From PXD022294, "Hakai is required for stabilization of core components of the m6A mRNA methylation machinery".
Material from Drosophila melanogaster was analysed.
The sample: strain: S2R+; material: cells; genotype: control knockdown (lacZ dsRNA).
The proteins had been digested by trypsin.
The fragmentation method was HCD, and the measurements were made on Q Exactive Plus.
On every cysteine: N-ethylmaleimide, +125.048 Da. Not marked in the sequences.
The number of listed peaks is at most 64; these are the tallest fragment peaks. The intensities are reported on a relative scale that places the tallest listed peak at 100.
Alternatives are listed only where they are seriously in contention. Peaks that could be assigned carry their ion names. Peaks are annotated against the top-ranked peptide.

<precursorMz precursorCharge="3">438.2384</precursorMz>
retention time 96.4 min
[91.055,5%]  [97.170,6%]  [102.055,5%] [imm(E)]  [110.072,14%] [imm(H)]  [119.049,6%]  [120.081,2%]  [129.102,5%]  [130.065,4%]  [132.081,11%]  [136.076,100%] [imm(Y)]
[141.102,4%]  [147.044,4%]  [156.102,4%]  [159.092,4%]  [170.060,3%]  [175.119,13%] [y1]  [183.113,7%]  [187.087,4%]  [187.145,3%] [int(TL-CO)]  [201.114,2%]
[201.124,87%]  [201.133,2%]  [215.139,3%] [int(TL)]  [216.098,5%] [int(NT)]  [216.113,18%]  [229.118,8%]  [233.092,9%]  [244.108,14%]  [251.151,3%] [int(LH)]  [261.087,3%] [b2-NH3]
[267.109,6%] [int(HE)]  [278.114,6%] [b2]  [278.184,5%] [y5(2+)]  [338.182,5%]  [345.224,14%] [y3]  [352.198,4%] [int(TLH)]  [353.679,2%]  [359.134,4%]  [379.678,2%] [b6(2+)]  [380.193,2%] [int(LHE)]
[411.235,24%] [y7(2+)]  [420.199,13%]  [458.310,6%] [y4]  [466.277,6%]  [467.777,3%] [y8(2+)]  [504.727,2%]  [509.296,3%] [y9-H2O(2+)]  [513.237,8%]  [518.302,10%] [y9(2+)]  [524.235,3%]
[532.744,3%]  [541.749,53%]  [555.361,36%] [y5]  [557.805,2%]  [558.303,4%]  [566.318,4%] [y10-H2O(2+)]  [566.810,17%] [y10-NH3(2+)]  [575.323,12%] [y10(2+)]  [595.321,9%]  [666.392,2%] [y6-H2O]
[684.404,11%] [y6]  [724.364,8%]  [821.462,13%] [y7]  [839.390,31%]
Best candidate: YNTLHEPLGIR
Reliability: 99%
Modifications: none
Chemical formula: C59H93N17O17
Calculated mass: 1311.6935 Da
Precursor mass error: -0.1 ppm
Intensity explained: 47%
Backbone bonds with an ion: 9 of 10
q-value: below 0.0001
From protein: Karst, isoform E (kst, A8JNJ6)
Location: 3022-3032
Species: Drosophila melanogaster
Another precursor seems to contribute: DLGWDEEKYR (3+), giving b2 229.12, y2 338.18, y3 466.28, y4 595.32, y5 724.36, y6 839.39